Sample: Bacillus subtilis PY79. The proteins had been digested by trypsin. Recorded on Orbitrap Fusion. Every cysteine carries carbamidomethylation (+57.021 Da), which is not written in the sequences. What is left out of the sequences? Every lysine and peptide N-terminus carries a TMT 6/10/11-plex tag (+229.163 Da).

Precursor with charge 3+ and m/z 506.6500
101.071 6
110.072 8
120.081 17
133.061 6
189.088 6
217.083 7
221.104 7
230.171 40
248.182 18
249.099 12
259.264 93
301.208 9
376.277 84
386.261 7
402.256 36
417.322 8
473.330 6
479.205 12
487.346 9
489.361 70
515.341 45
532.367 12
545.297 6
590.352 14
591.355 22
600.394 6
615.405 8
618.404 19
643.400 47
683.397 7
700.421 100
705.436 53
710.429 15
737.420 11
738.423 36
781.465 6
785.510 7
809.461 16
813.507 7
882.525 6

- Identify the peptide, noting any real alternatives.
  #1 ATLQGLSELK	firm, 99%

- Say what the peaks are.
  376.277: y1, 489.361: y2, 618.404: y3, 705.436: y4, 301.208: b1, 402.256: b2, 515.341: b3, 643.400: b4, 700.421: b5, 813.507: b6, 600.394: y3-H2O, 683.397: b5-NH3, 882.525: b7-H2O, 487.346: a3, 615.405: a4, 785.510: a6, 189.088: int. SE-CO, 217.083: int. SE, 101.071: Imm-Q, 230.171: whole tag